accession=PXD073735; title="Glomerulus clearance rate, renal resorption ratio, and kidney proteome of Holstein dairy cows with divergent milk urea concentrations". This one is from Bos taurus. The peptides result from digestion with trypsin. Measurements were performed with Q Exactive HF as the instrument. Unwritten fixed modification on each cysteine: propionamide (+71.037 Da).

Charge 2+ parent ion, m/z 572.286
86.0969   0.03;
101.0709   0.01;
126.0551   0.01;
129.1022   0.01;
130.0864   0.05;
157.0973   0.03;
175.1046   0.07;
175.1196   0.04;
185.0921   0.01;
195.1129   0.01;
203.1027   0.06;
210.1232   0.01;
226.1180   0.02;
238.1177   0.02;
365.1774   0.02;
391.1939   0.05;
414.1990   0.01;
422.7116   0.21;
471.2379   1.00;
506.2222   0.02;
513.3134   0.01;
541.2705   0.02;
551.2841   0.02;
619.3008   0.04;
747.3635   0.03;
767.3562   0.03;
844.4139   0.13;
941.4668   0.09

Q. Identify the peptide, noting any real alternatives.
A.
- TTPPQLDTDR, 99%

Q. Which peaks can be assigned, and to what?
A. 86.0969: imm(L/I); 101.0709: imm(Q); 175.1196: y1; 185.0921: b2-H2O; 195.1129: int. PP; 203.1027: b2; 226.1180: int. PQ; 365.1774: y6-H2O 2+; 391.1939: y3; 414.1990: y7-NH3 2+; 422.7116: y7 2+; 471.2379: y8 2+; 506.2222: y4; 551.2841: int. PPQLD; 619.3008: y5; 747.3635: y6; 844.4139: y7; 941.4668: y8